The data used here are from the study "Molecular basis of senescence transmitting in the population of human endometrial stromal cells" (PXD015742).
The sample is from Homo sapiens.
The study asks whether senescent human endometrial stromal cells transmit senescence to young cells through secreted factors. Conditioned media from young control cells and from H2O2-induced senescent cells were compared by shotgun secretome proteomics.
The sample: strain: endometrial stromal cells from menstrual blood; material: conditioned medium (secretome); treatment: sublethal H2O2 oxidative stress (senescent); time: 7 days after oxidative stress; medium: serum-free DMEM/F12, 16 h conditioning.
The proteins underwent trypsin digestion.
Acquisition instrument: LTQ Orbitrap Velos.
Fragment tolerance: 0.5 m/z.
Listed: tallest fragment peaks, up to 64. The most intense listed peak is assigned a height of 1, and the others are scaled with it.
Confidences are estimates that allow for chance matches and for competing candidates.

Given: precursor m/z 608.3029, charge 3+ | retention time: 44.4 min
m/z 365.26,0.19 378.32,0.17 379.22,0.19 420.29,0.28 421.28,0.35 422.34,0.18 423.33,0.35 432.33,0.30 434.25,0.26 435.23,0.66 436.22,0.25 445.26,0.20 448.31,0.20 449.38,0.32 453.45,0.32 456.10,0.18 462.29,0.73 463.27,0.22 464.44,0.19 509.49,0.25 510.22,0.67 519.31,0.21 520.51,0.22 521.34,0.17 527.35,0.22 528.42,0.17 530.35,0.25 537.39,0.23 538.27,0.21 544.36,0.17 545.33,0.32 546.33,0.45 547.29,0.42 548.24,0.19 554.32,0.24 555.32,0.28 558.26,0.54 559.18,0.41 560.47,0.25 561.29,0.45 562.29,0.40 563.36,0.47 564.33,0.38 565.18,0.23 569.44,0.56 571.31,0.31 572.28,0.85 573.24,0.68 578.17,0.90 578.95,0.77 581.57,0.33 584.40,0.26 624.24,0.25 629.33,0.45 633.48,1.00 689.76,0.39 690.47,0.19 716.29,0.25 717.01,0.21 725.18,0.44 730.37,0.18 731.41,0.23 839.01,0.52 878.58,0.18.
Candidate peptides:
- GGC[Carbamidomethyl]VALATGSAM[Oxidation]GLWEVK - 0.90
Calculated mass: 1821.8753 Da
Mass error: +6.3 ppm
Bonds covered: 8 of 17
Protein: C-type mannose receptor 2 (MRC2, Q9UBG0)
Position in protein: 616-633
Protein's organism: Homo sapiens
Observed mass: 1821.887 Da
Peaks accounted for: 561.29 is y4; 731.41 is y6 +GL; 878.58 is y7 +M[Oxidation]; 633.48 is y12^2+; 689.76 is y13^2+ +L; 445.26 is b5; 558.26 is b6 +L; 629.33 is b7 +A; 730.37 is b8 +T; 839.01 is b17^2+; 725.18 is b15^2+ or y14^2+